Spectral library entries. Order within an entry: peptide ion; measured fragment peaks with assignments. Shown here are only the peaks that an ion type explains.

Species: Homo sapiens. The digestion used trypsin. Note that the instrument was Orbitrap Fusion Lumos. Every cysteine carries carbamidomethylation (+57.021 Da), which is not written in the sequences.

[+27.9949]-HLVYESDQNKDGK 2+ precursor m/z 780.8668
{147.11, 3} y(1)
{166.06, 49} b(1)
{204.13, 12} y(2)
{251.15, 20} a(2)
{261.14, 7} b(2)-H2O
{279.14, 100} b(2)
{319.16, 9} y(3)
{350.22, 12} a(3)
{360.20, 12} b(3)-H2O
{378.21, 37} b(3)
{447.26, 7} y(4)
{513.28, 4} a(4)
{541.28, 8} b(4)
{561.30, 4} y(5)
{670.31, 9} b(5)
{672.34, 5} y(6)-NH3
{689.36, 11} y(6)
{698.34, 4} y(12)^2
{771.87, 29} parent-H2O^2
{804.39, 8} y(7)
{854.38, 5} b(7)-H2O
{891.42, 19} y(8)
{1002.45, 6} y(9)-H2O
{1020.46, 27} y(9)
{1165.50, 5} y(10)-H2O
{1166.50, 8} y(10)-NH3
{1183.52, 67} y(10)
{1282.59, 32} y(11)
{1357.60, 6} b(11)
{1395.69, 5} y(12)
How sure: fairly high, 90%

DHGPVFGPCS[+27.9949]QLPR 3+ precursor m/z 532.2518
{133.04, 6} immonium C(cam)
{155.08, 11} internal GP
{169.13, 4} internal PV-CO
{175.12, 20} y(1)
{197.13, 7} internal PV
{230.09, 10} internal PC-CO
{242.15, 5} internal QL
{253.09, 35} b(2)
{254.15, 8} internal GPV
{255.14, 16} y(2)-NH3
{258.09, 9} internal PC
{272.17, 51} y(2)
{292.10, 5} b(3)-H2O
{310.11, 35} b(3)
{315.11, 7} internal GPC
{355.67, 4} b(7)^2
{385.26, 17} y(3)
{391.21, 4} internal HGPV
{394.69, 4} y(6)^2
{407.17, 5} b(4)
{443.21, 87} y(7)^2
{471.72, 11} y(8)^2
{478.24, 26} a(5)
{488.23, 6} b(5)-H2O
{496.29, 6} y(4)-NH3
{506.24, 73} b(5)
{513.32, 17} y(4)
{610.33, 9} y(5)-H2O
{614.26, 4} internal PCS[+27.9949]QL
{625.31, 14} a(6)
{628.34, 86} y(5)
{635.30, 5} b(6)-H2O
{653.30, 27} b(6)
{682.33, 13} a(7)
{692.32, 11} b(7)-H2O
{710.32, 84} b(7)
{771.35, 9} y(6)-NH3
{788.37, 100} y(6)
{885.42, 49} y(7)
{942.44, 32} y(8)
How sure: fairly high, 90%

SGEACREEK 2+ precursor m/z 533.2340
{129.10, 91} y(1)-H2O
{130.09, 40} y(1)-NH3
{133.04, 50} immonium C(cam)
{145.06, 22} b(2)
{147.11, 81} y(1)
{258.14, 50} y(2)-H2O
{276.16, 51} y(2)
{561.30, 51} y(4)
{721.33, 100} y(5)
{792.36, 68} y(6)
How sure: fairly high, 95%